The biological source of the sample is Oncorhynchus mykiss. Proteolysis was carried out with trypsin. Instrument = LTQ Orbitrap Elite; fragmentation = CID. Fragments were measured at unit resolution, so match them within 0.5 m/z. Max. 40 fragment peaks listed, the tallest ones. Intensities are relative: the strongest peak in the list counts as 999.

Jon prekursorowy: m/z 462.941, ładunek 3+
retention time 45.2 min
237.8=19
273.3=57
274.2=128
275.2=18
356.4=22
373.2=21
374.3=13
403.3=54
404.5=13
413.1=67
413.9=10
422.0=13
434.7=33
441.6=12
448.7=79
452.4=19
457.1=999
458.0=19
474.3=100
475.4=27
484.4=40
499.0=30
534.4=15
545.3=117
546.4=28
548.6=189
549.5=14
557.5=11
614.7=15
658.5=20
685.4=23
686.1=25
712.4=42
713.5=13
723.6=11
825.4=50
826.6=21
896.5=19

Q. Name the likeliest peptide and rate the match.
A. QYVKPLLAAEVR, probability 99%

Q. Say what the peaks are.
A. y10 2+ or b10-H2O 2+ (548.6) | y2 (274.2) | y5 (545.3) | y4 (474.3) | y5 2+ (273.3) | y3 (403.3) | b6-NH3 (712.4) | y8 2+ (434.7) | y9 2+ (499.0) | y5 isotope (546.4) | y4 isotope (475.4) | b6-H2O 2+ (356.4) | b3-H2O (373.2) | y6 (658.5) | b6-NH3 isotope (713.5)